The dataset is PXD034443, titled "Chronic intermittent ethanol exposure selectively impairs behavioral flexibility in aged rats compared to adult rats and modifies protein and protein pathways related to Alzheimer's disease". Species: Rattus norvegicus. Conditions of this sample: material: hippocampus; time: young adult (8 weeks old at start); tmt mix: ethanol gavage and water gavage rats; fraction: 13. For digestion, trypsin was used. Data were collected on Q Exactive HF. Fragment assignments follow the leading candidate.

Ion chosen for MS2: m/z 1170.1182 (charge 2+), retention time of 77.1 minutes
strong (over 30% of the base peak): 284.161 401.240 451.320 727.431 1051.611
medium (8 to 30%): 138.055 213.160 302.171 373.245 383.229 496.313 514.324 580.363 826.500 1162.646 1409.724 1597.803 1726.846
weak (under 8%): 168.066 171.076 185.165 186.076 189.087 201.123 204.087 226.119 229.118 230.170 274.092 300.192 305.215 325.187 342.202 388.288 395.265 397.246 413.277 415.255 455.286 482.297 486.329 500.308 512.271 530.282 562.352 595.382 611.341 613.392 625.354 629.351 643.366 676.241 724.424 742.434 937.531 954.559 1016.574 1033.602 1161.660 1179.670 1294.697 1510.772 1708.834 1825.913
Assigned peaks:
* 451.320 = y1 +K(tmtpro)
* 580.363 = y2 +E
* 727.431 = y3 +F
* 826.500 = y4 +V
* 954.559 = y5 +Q
* 1051.611 = y6 +P
* 1179.670 = y7 +Q
* 1294.697 = y8 +D
* 1409.724 = y9 +D
* 1510.772 = y10 +T
* 1597.803 = y11 +S
* 1726.846 = y12 +E
* 1825.913 = y13 +V
* 189.087 = b2 +TS
* 302.171 = b3 +L
* 401.240 = b4 +V
* 514.324 = b5 +I
* 613.392 = b6 +V
* 742.434 = b7 +E
* 562.352 = y2-H2O
* 937.531 = y5-NH3
* 1033.602 = y6-H2O
* 1161.660 = y7-H2O
* 1162.646 = y7-NH3
* 1708.834 = y12-H2O
* 171.076 = b2-H2O
* 284.161 = b3-H2O
* 383.229 = b4-H2O
* 496.313 = b5-H2O
* 595.382 = b6-H2O
* 724.424 = b7-H2O
* 373.245 = a4
* 486.329 = a5
* 185.165 = internal LV-CO
* 201.123 = internal SL
* 213.160 = internal LV
* 226.119 = internal QP
* 229.118 = internal VE
* 300.192 = internal SLV
* 325.187 = internal PQV
* 342.202 = internal IVE
* 413.277 = internal SLVI
* 305.215 = tag ion
Plausible peptides: {"TSLVIVESTDDQPQVFEK(tmtpro)": "very high"}
Modified residues: a TMTpro tag on K18 | Calculated mass: 2338.2229 Da | Explained intensity: 88% | Bond coverage: 16 of 17 | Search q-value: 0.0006 | Order taken from the database: T1-S2